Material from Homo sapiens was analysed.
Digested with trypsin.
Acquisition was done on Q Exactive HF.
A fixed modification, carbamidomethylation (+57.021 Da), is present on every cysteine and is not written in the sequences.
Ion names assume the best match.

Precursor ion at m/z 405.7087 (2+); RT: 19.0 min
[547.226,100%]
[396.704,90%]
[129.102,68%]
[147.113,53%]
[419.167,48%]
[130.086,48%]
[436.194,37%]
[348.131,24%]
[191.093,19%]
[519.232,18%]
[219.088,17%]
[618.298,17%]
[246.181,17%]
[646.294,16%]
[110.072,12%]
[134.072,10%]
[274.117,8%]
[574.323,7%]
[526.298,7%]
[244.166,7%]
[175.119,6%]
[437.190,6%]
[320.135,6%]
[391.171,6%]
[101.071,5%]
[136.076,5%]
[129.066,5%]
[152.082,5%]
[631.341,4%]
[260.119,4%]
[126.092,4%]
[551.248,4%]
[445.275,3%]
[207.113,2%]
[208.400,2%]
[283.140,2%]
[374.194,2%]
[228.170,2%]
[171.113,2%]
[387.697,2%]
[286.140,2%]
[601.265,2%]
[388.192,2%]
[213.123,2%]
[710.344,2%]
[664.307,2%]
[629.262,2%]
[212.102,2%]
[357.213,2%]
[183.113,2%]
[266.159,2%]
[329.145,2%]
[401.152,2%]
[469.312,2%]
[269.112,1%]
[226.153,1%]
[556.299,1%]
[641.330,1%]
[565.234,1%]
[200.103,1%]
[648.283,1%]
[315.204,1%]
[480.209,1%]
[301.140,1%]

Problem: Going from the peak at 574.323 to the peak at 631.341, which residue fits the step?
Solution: A gap of 57.018 fits glycine (G), residue mass 57.021.

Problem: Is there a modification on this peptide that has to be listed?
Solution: Yes: acetylation on the N-terminus.

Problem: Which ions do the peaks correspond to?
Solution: 101.071 = imm. Q, 110.072 = imm. H, 129.102 = y1-H2O, 130.086 = y1-NH3, 147.113 = y1, 152.082 = a1, 200.103 = internal-AQ, 219.088 = b2-H2O, 228.170 = y2-H2O, 246.181 = y2, 274.117 = b5-H2O++, 329.145 = internal-EAQ, 348.131 = b3-H2O, 357.213 = y3-NH3, 396.704 = parent-H2O++, 419.167 = b4-H2O, 445.275 = y4, 547.226 = b5-H2O, 565.234 = b5, 574.323 = y5, 631.341 = y6, 646.294 = b6-H2O, 664.307 = b6

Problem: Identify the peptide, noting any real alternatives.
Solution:
1. (ac)-HGEAQVK - strong